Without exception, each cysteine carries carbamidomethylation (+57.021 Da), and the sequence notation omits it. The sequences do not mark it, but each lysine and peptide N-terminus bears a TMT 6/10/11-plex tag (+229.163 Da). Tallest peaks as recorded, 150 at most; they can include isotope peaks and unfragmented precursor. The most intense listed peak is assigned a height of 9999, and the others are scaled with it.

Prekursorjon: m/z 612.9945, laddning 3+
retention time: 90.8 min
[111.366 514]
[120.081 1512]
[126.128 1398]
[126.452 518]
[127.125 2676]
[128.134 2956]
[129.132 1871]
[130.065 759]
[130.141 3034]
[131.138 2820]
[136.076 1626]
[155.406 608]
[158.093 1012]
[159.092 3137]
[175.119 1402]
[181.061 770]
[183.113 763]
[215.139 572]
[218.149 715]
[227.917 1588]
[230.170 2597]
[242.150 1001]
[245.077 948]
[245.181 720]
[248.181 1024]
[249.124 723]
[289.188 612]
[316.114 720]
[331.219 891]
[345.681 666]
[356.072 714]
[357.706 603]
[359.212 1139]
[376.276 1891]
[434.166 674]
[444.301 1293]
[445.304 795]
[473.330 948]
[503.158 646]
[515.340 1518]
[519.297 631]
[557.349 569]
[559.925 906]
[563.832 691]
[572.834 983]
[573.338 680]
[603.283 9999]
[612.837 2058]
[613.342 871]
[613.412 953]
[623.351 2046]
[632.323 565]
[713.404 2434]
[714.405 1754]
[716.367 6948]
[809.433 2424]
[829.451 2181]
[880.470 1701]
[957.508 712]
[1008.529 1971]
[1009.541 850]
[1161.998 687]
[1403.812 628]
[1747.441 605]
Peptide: EEDLLQAWSTFIR
Posterior probability: 99%
Modified residues: only the fixed ones; Chemical formula: C81[13C]4H130N19[15N]O25; Calculated monoisotopic mass: 1835.9621 Da; Mass error: -0.2 ppm; Explained intensity: 62%; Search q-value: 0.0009; Source protein: DNA polymerase delta catalytic subunit (POLD1, P28340); Location: 374-386; Species: Homo sapiens; Neutral mass: 1835.962 Da
Peak annotations: 120.081 (immonium F), 126.128 (reporter), 127.125 (reporter), 128.134 (reporter), 129.132 (reporter), 130.141 (reporter), 131.138 (reporter), 158.093 (y1-NH3), 159.092 (immonium W), 175.119 (y1), 230.170 (intact tag), 242.150 (internal-LQ), 245.077 (internal-ED), 249.124 (internal-TF), 331.219 (a1), 359.212 (b1), 519.297 (y4-NH3), 603.283 (b3), 623.351 (y5), 716.367 (b4), 809.433 (y6), 829.451 (b5), 880.470 (y7), 957.508 (b6), 1008.529 (y8), 1009.541 (y8 isotope)

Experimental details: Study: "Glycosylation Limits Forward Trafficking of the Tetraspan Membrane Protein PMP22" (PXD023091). Origin (species): Homo sapiens. Sample conditions: strain: HEK293; material: cell lysate; treatment: anti-myc co-immunoprecipitation (PMP22 bait); extract: anti-myc immunoprecipitate; method: TMT 6-plex, MudPIT LC-MS/MS. The digestion used trypsin. The technique used to fragment the peptides was HCD.